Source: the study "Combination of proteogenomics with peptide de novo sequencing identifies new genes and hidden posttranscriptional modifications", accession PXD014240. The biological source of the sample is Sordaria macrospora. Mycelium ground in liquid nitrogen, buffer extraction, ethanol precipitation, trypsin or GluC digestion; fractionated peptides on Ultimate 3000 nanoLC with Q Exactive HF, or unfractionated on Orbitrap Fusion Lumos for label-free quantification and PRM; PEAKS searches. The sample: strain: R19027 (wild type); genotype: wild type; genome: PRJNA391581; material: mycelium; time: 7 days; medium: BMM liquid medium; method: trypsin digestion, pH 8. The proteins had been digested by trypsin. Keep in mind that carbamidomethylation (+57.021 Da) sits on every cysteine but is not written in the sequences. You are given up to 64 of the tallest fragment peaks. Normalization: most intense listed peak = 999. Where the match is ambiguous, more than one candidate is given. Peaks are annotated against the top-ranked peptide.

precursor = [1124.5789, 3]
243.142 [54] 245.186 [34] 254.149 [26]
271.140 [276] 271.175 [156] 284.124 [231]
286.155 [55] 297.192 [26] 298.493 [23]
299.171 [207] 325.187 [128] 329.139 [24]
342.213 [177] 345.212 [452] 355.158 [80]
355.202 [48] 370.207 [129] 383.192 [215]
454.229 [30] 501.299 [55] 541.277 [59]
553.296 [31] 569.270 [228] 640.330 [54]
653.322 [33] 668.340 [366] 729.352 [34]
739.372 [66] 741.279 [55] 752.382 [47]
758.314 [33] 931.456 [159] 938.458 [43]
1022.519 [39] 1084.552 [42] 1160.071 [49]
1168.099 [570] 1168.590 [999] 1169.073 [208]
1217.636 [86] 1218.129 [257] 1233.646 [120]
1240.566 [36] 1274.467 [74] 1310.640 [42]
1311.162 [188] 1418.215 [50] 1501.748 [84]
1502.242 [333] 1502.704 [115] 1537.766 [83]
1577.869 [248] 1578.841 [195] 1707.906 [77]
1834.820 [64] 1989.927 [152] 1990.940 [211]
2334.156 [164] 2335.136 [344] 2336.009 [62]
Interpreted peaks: 254.149 = int(GVP), 271.175 = a4+, 284.124 = int(PAD), 299.171 = b4+, 325.187 = int(VPAG), 342.213 = a5+, 345.212 = y3+, 355.158 = int(APAD), 370.207 = b5+, 383.192 = int(PADV), 501.299 = y5+, 569.270 = int(PADVW), 653.322 = b8+, 668.340 = int(PADVWV), 752.382 = b9+, 938.458 = b10+, 1168.099 = y23++, 1217.636 = y24++, 1310.640 = y25++, 1501.748 = y29++, 1577.869 = y15+, 2335.136 = y23+
Matches:
#1 AGAVAPADVWVPAGNTGMEPGKTSFFQALGVPTK (0.90)
PTMs: none
Molecular formula: C153H235N39O45S
Monoisotopic mass: 3370.7020 Da
Precursor mass error: +3.8 ppm
Backbone bonds with an ion: 9 of 33
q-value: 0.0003
Species: Sordaria macrospora
Neutral mass: 3370.715 Da